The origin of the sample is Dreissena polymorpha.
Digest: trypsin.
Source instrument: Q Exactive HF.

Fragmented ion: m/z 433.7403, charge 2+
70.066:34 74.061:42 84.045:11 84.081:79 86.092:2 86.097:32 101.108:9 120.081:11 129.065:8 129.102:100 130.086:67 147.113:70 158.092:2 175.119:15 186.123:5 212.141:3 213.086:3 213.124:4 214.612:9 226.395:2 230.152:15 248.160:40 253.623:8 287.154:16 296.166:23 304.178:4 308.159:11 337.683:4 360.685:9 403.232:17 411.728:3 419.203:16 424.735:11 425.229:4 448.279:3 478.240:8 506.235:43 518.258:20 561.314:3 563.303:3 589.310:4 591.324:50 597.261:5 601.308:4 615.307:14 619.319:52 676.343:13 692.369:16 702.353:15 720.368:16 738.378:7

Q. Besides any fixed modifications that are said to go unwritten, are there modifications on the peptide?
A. Nope.

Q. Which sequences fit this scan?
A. FRDSITK [0.95]

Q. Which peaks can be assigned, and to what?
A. 147.113: y1, 248.160: y2, 448.279: y4, 563.303: y5, 304.178: b2, 419.203: b3, 506.235: b4, 253.623: b4^2+, 619.319: b5, 720.368: b6, 360.685: b6^2+, 129.102: y1-H2O, 130.086: y1-NH3, 230.152: y2-H2O, 287.154: b2-NH3, 601.308: b5-H2O, 702.353: b6-H2O, 478.240: a4, 591.324: a5, 692.369: a6, 424.735: prec-H2O^2+, 425.229: prec-NH3^2+, 74.061: T immonium, 84.081: K-NH3 immonium, 86.097: L/I immonium, 101.108: K immonium, 120.081: F immonium

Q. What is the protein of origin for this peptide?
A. Alpha-2-macroglobulin domain-containing protein (DPMN_187017, A0A9D4DPQ8), residues 393 to 399; it is shared, with other genes numbering 2.

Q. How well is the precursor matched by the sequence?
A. The theoretical m/z is 433.7402, which gives an error of +0.3 ppm.

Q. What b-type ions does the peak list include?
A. b2, b3, b4, b5 and b6.

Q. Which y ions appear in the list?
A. y1, y2, y4 and y5.